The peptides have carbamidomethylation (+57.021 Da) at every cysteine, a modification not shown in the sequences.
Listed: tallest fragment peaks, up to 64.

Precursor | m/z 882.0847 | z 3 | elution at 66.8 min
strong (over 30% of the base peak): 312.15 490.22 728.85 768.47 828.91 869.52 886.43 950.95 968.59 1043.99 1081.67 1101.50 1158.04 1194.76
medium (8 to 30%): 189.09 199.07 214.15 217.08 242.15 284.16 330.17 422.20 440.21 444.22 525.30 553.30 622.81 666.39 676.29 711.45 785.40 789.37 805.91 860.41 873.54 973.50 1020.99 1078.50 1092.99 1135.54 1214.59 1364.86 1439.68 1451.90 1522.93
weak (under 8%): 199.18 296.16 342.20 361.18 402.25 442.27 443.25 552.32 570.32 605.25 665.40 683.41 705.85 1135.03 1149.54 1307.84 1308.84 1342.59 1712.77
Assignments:
361.18 → y3 +AS(fo)R
490.22 → y4 +E
605.25 → y5 +D
676.29 → y6 +A
789.37 → y7 +L
860.41 → y8 +A
973.50 → y9 +L
622.81 → y11^2+ +RD
728.85 → y13^2+ +PD
785.40 → y14^2+ +L
828.91 → y15^2+ +S
886.43 → y16^2+ +D
950.95 → y17^2+ +E
1043.99 → y18^2+ +W
1101.50 → y19^2+ +D
1158.04 → y20^2+ +L
1214.59 → y21^2+ +I
217.08 → b2 +DT
330.17 → b3 +I
443.25 → b4 +L
1439.68 → y13-17
1092.99 → y19-17^2+
199.07 → b2-18
312.15 → b3-18
189.09 → a2
342.20 → internal-ILD
Proposed peptides: {"DTILDWEDSLPDRDLALADEAS(fo)R": 0.85}
Modified residues: formylation on S22
Precursor error: +0.9 ppm
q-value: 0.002
Protein: NAD-dependent protein deacylase sirtuin-6 (SIRT6, Q8N6T7)
Residues: 183-205
Taxon: Homo sapiens
Observed mass: 2643.232 Da

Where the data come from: The biological material was derived from Homo sapiens. Sample conditions: strain: HEK293T; material: cells; treatment: paclitaxel (mitotic arrest); time: mitosis; medium: DMEM with 10% fetal bovine serum; extract: anti-FLAG immunoprecipitation, in-gel digest. The protein sample was treated with trypsin for digestion. MS instrument: Q Exactive HF | fragmentation: HCD.